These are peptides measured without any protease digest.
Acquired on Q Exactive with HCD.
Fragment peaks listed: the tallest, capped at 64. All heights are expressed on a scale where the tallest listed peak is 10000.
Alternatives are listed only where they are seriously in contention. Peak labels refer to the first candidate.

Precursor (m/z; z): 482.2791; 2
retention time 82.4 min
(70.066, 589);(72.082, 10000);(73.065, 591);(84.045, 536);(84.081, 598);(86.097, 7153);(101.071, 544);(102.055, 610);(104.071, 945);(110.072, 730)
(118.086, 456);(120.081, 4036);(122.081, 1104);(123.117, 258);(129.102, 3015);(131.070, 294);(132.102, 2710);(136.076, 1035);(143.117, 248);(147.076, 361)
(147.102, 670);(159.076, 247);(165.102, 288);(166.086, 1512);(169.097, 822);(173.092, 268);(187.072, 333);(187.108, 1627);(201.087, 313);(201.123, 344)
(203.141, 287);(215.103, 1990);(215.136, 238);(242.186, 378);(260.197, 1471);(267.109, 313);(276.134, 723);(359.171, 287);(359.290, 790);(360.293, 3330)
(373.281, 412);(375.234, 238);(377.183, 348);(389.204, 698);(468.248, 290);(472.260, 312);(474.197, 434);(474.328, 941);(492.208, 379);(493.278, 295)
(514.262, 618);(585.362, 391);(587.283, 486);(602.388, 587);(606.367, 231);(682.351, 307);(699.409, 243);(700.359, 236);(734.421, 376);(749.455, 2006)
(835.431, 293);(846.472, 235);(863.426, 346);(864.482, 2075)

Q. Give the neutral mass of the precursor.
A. From (m/z − 1.00728) × 2 we get 962.544 Da.

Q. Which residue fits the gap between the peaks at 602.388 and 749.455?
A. Subtraction gives 147.067, which matches the residue mass of phenylalanine (F) (147.068).

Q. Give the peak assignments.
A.
132.102	y1
260.197	y2
373.281	y3
474.328	y4
602.388	y5
749.455	y6
375.234	y6^2
864.482	y7
215.103	b2
242.186	y2-H2O
585.362	y5-NH3
846.472	y7-H2O
187.108	a2
276.134	int(FQ)
359.171	int(FQT-H2O)
377.183	int(FQT)
492.208	int(DFQT)
72.082	imm. V
84.045	imm. Q-NH3
84.081	imm. K-NH3
86.097	imm. L/I
101.071	imm. Q
120.081	imm. F

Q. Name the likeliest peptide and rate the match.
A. VDFQTLKL
Chance of being right: 0.99

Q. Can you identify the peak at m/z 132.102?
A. It is y1 at m/z 132.102: the last residue (L), charge 1+.

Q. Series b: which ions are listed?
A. b2.